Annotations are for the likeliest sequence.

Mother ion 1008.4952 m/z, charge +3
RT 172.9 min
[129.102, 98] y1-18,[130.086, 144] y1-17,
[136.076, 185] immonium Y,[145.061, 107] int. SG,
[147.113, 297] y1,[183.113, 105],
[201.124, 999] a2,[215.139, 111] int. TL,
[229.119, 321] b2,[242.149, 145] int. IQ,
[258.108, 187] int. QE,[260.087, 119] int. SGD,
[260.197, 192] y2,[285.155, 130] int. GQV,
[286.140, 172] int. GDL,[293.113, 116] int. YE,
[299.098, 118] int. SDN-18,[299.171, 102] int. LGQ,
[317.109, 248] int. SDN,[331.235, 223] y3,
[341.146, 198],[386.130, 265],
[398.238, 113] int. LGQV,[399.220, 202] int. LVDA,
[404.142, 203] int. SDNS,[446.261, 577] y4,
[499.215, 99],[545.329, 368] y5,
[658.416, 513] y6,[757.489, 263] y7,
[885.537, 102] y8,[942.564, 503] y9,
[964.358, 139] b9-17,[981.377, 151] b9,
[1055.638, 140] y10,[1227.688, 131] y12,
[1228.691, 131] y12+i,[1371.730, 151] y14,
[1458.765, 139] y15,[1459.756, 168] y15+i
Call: DLSDNSGYEIQETLSGSGDLGQVLVDAIK
Chance of being right: 0.99
Formula: C128H207N33O51
Calculated monoisotopic mass: 3022.4619 Da
Precursor mass error: +0.6 ppm
Intensity explained: 92%
Bond coverage: 15 of 28
From protein: Universal stress protein (uspA, B4F019)
Location: 72-100
Taxon: Proteus mirabilis
Order taken from the database: D1-L2, S3-E9, I10-L14, G16-S17, G18-D19

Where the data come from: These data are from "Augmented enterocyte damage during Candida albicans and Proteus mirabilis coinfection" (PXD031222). Species in the dataset: Candida albicans and Proteus mirabilis HI4320. Sample details: strain: HI4320; medium: KBM cell culture medium; treatment: none (unconditioned medium); time: 5 h. Digestion: trypsin. Recorded on Q Exactive HF.